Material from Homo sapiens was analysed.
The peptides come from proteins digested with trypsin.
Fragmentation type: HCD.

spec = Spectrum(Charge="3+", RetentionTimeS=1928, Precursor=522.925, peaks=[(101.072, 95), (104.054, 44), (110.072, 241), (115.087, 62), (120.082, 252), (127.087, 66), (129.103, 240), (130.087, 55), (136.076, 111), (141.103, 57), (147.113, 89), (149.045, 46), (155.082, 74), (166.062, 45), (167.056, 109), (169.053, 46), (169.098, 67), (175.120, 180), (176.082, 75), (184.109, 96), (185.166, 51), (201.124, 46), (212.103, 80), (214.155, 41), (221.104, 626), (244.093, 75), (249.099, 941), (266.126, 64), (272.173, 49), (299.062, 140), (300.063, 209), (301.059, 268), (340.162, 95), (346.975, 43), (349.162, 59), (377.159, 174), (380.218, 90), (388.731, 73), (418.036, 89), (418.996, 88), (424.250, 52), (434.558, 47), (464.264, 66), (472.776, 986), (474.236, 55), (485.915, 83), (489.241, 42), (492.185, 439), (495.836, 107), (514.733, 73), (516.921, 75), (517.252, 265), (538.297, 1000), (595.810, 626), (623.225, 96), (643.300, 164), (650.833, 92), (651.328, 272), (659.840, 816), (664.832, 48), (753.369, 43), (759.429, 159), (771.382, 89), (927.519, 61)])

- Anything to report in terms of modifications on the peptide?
  Affirmative: cyclisation to pyroglutamate on the N-terminus.

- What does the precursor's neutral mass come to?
  1565.753 Da, where the mass equals 3 times (m/z − 1.00728).

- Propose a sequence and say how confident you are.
  (-17.03)-QHQDMPAPRPPGPR (confidence 0.99)

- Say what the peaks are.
  y1 = 175.120 | y2 = 272.173 | y7 2+ = 388.731 | y8 2+ = 424.250 | y9 2+ = 472.776 | y10 2+ = 538.297 | y11 2+ = 595.810 | y12 2+ = 659.840 | y13 3+ = 485.915 | b2 = 249.099 | b3 = 377.159 | b4 = 492.185 | b5 = 623.225 | y7-NH3 = 759.429 | y7-NH3 2+ = 380.218 | y9-NH3 = 927.519 | y9-NH3 2+ = 464.264 | y12-H2O 2+ = 650.833 | y12-NH3 2+ = 651.328 | a2 = 221.104 | a3 = 349.162 | prec-H2O 3+ = 516.921 | prec-NH3 3+ = 517.252 | internal PG-CO = 127.087 | internal PA-CO = 141.103 | internal PG = 155.082 | internal PA = 169.098 | internal QD = 244.093 | internal HQ = 266.126 | imm Q = 101.072 | imm M = 104.054 | imm H = 110.072